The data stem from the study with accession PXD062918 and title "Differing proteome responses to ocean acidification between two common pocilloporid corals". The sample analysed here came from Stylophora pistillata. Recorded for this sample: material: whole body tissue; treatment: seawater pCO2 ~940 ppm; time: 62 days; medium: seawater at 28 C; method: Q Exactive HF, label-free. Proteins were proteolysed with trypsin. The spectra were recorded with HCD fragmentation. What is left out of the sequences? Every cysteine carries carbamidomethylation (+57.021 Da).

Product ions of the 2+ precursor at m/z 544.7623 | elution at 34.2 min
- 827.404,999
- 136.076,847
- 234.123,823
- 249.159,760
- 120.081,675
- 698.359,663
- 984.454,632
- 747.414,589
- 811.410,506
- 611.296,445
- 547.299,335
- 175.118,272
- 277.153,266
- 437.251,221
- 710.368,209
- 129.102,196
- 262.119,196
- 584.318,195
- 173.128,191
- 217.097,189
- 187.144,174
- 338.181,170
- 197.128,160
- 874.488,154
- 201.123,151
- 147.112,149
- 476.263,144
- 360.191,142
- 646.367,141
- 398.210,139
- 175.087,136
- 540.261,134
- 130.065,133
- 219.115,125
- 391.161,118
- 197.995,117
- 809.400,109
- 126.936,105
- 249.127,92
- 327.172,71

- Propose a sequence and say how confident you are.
  NFENFVYR (high)

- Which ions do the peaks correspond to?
  120.08: imm F | 136.08: imm Y | 175.12: y1 | 234.12: a2 | 262.12: b2 | 338.18: y2 | 391.16: b3 | 437.25: y3 | 584.32: y4 | 698.36: y5 | 809.40: y6-H2O | 827.40: y6

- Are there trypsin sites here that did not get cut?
  No.

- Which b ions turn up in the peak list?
  b2 and b3.